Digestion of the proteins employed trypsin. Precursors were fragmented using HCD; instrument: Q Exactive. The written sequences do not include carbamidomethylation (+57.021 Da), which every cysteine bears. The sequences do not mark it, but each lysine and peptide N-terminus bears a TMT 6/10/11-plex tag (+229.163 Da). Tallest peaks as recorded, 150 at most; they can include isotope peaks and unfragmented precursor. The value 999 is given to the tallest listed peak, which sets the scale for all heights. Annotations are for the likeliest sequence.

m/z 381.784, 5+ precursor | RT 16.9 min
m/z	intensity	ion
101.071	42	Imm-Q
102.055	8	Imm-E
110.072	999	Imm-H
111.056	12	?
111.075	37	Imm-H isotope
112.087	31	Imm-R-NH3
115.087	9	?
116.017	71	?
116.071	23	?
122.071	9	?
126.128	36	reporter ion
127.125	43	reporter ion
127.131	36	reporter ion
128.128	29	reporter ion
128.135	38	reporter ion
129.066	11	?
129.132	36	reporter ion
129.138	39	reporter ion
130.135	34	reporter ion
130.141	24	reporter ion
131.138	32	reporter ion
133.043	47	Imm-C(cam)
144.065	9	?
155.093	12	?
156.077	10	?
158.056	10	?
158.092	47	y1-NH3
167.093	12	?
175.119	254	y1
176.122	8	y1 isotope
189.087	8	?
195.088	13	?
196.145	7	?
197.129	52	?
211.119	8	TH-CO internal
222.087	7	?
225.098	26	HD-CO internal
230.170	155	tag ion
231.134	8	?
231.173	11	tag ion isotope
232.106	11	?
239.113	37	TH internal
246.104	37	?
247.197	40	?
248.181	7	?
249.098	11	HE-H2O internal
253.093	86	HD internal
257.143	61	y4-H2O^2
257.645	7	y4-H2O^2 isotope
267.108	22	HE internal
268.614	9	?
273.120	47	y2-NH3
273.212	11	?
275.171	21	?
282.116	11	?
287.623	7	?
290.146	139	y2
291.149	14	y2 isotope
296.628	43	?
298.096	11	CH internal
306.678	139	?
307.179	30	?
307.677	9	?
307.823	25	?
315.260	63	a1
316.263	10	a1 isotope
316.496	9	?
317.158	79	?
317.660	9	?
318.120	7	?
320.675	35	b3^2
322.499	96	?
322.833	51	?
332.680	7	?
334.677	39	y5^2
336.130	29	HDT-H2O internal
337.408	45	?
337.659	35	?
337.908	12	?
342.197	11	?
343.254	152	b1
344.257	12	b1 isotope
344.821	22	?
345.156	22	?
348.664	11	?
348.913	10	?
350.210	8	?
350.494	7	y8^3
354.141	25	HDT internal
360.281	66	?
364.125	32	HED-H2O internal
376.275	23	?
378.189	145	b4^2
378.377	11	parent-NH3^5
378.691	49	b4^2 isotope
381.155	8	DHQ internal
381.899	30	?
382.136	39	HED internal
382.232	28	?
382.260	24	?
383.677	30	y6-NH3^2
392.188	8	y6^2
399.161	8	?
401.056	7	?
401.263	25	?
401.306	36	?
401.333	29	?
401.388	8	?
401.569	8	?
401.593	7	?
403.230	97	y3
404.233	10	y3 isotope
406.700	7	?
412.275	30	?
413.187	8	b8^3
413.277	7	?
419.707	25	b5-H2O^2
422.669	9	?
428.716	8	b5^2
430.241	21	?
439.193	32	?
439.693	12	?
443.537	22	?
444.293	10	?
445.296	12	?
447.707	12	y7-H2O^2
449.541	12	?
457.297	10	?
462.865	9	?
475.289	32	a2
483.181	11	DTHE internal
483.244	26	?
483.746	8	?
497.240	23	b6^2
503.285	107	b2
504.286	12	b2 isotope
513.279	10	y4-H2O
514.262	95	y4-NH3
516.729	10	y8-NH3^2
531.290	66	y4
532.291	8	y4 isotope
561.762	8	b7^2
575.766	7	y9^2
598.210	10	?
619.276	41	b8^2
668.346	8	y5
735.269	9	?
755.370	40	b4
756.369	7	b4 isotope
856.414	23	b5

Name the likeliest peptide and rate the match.
LCHDTHEDHQLDR (prob. 0.99)

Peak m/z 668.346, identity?
The annotation at m/z 668.346 is y5, which stands for the last 5 residues (HQLDR), charge 1+.

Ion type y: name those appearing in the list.
y1, y2, y3, y4, y5, y6, y8 and y9.

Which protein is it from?
RING finger and CHY zinc finger domain-containing protein 1 (Rchy1, A6KKB6), residues 42 to 54.

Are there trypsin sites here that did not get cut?
Count: 0.